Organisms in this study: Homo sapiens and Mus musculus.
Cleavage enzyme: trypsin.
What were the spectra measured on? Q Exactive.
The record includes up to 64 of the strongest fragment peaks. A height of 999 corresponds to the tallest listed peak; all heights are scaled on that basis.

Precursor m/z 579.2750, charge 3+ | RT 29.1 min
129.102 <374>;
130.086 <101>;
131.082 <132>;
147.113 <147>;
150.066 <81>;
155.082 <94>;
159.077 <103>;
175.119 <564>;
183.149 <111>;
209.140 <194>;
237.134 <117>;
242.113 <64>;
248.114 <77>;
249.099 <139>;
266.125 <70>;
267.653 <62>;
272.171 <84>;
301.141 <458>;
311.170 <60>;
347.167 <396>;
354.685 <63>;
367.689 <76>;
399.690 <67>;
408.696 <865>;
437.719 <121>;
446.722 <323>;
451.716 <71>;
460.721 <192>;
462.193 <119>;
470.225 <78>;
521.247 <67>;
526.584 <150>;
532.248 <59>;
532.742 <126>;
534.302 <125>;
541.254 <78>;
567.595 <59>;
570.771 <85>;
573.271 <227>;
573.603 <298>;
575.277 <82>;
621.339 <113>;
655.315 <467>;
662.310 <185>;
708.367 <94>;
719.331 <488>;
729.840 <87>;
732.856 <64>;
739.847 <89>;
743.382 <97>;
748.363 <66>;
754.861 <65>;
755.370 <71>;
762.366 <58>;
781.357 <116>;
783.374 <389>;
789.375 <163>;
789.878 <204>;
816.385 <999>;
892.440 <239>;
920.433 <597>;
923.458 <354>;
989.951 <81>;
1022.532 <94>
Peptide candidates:
* GTPARGDQHPGSIDGDR	very high
Modified residues: none
Precursor error: -0.1 ppm
Cleavages seen: 10 of 16
Organism: Homo sapiens
Precursor neutral mass: 1734.803 Da
Fragment annotation:
ion	m/z
y1	175.119
y3	347.167
y4	462.193
y5	575.277
y6	662.310
y7	719.331
y8	816.385
y8^2	408.696
y10^2	541.254
y15^2	789.375
y15^3	526.584
b2	159.077
b7	655.315
b8	783.374
b9	920.433
b9^2	460.721
b16^2	781.357
y8-H2O^2	399.690
y10-H2O^2	532.248
y10-NH3^2	532.742
b9-H2O^2	451.716
a2	131.082
a9	892.440
prec-H2O^3	573.271
prec-NH3^3	573.603
int(PG)	155.082
int(PGS)	242.113
int(QH)	266.125
int(PGSID)	470.225
y15^2 iso1	789.878